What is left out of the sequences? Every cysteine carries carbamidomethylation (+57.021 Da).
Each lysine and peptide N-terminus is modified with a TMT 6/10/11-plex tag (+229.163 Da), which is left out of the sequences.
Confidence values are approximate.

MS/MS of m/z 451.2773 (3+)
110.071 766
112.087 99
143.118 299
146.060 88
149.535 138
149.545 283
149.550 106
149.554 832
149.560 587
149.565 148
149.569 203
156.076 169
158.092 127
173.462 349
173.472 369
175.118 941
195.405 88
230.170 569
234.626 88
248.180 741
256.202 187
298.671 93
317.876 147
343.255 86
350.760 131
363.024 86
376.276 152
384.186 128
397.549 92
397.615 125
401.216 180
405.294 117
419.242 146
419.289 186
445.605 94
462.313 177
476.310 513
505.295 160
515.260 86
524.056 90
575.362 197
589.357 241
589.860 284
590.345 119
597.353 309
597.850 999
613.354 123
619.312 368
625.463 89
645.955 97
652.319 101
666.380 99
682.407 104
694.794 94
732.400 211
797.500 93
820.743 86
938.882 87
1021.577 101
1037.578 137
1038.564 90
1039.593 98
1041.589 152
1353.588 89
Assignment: LKHNPER, probability 99%
Modifications: only the fixed ones
Chemical formula: C54[13C]8H104N16[15N]2O15
Calculated mass: 1350.8138 Da
Error: -2.7 ppm
Explained intensity: 33%
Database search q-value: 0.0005
Source protein: 5-methyltetrahydropteroyltriglutamate-homocysteine S-methyltransferase-like protein (CTHT_0007760, G0RYS8)
Residues: 121-127
Identified fragments:
110.071 766 imm H
112.087 99 imm R-17
143.118 299 none
146.060 88 none
149.535 138 none
149.545 283 none
149.550 106 none
149.554 832 none
149.560 587 none
149.565 148 none
149.569 203 none
156.076 169 none
158.092 127 y1-17
173.462 349 none
173.472 369 none
175.118 941 y1
195.405 88 none
230.170 569 intact tag
234.626 88 none
248.180 741 none
256.202 187 none
298.671 93 none
317.876 147 none
343.255 86 b1
350.760 131 b2^2+
363.024 86 none
376.276 152 none
384.186 128 y3-17
397.549 92 none
397.615 125 none
401.216 180 y3
405.294 117 none
419.242 146 none
419.289 186 b3^2+
445.605 94 prec-17^3+
462.313 177 none
476.310 513 b4^2+
505.295 160 y6^2+
515.260 86 y4
524.056 90 none
575.362 197 none
589.357 241 b6^2+
589.860 284 b6^2+ 13C
590.345 119 none
597.353 309 none
597.850 999 none
613.354 123 none
619.312 368 none
625.463 89 none
645.955 97 none
652.319 101 y5
666.380 99 none
682.407 104 none
694.794 94 none
732.400 211 none
797.500 93 none
820.743 86 none
938.882 87 none
1021.577 101 none
1037.578 137 none
1038.564 90 none
1039.593 98 none
1041.589 152 none
1353.588 89 none

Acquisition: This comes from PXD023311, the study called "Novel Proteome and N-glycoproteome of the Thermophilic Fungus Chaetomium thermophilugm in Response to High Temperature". Organism of origin: Thermochaetoides thermophila. Proteins were digested with trypsin. Mass spectrometer Q Exactive Plus, fragmentation HCD.